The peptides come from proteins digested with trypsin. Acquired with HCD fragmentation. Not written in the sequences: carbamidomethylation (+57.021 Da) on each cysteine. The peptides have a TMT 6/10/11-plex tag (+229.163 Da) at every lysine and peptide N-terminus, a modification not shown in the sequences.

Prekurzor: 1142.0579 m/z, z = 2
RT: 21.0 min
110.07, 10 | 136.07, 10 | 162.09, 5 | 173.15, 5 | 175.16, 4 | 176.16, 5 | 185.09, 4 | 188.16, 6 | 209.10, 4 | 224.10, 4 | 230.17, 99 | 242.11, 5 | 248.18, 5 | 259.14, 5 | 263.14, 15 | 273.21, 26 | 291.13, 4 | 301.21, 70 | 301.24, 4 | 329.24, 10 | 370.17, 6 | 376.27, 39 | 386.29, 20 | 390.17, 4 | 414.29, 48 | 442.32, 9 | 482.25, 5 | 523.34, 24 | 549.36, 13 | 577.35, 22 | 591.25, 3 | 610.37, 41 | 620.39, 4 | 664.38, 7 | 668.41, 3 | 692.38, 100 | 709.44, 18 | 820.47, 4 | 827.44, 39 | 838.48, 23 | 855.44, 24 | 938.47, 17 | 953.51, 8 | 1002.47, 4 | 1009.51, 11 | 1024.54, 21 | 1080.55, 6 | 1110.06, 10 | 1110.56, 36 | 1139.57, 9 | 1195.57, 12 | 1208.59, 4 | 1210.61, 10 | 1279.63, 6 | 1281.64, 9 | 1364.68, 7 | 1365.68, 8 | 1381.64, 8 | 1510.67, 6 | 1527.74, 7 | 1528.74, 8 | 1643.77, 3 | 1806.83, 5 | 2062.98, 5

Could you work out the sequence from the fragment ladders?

With a charge of 2+, the precursor at m/z 1142.0579 amounts to 2282.101 Da as a neutral molecule.

y series, C-terminal end first, starting from the mass of water plus a proton (19.018):
y1 376.27: +357.25 = K(+229.16)
y2 523.34: +147.07 = F
y3 610.37: +87.03 = S
y4 709.44: +99.07 = V
y5 838.48: +129.04 = E
y6 953.51: +115.03 = D
y7 1024.54: +71.03 = A
y8 1139.57: +115.03 = D
y9 1210.61: +71.04 = A
y10 1281.64: +71.03 = A
How far from the last y ion to MH+? 1001.47 = an open gap

b ions, from the N-terminus, starting at a proton (1.007):
b1 301.21: +300.20 = A with the terminal +229.16
b2 414.29: +113.08 = L/I
b3 577.35: +163.06 = Y
b4 692.38: +115.03 = D
b5 855.44: +163.06 = Y
b6 1002.47: +147.03 = M(+15.99)

The matching peptide is AIYDYM[+15.9949]AADADEVSFK; 2282.118 Da is its calculated mass. Telling L from I takes more than these masses.

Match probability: 99%
Marked peaks:
* 376.27 = y1
* 523.34 = y2
* 610.37 = y3
* 709.44 = y4
* 838.48 = y5
* 953.51 = y6
* 1024.54 = y7
* 1139.57 = y8
* 1210.61 = y9
* 1281.64 = y10
* 301.21 = b1
* 414.29 = b2
* 577.35 = b3
* 692.38 = b4
* 855.44 = b5
* 1002.47 = b6
* 820.47 = y5-H2O
* 1364.68 = y11-CH4SO
* 1527.74 = y12-CH4SO
* 938.47 = b6-CH4SO
* 1009.51 = b7-CH4SO
* 1080.55 = b8-CH4SO
* 1195.57 = b9-CH4SO
* 1381.64 = b11-CH4SO
* 1510.67 = b12-CH4SO
* 273.21 = a1
* 386.29 = a2
* 549.36 = a3
* 664.38 = a4
* 827.44 = a5
* 1110.06 = precursor-CH4SO^2+
* 136.07 = imm. Y
* 230.17 = whole tag
* 1365.68 = y11-CH4SO 13C
* 1528.74 = y12-CH4SO 13C